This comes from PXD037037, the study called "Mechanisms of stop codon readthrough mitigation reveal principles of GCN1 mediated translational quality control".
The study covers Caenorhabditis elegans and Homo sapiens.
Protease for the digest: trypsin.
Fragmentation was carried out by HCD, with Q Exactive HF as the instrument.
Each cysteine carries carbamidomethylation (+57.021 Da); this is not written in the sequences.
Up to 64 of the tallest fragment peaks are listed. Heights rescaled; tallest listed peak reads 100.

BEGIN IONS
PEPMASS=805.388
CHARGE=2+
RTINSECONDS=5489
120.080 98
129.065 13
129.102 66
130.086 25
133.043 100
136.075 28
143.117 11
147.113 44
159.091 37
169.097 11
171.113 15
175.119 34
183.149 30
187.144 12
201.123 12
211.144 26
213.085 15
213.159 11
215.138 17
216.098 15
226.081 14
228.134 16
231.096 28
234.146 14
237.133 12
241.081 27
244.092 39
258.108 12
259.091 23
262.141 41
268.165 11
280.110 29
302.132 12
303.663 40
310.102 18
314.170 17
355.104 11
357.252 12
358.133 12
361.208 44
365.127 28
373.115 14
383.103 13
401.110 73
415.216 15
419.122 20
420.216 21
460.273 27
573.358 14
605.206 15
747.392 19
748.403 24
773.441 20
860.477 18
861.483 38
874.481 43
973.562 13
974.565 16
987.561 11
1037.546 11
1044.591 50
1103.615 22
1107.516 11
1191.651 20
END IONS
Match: EECFGLTAELVVDK [high, 99%]
Share of listed intensity explained: 54%
Interpreted peaks: 133.043 imm C(cam) | 120.080 imm F | 401.110 b3-H2O | 129.102 y1-H2O | 1044.591 y10 | 147.113 y1 | 361.208 y3 | 874.481 y8 | 262.141 y2 | 231.096 a2 | 365.127 int CFG | 241.081 b2-H2O | 460.273 y4 | 130.086 y1-NH3 | 259.091 b2 | 773.441 y7 | 419.122 b3 | 1191.651 y11 | 314.170 int AEL | 415.216 int LTAE | 605.206 b5-H2O | 573.358 y5 | 302.132 int TAE | 987.561 y9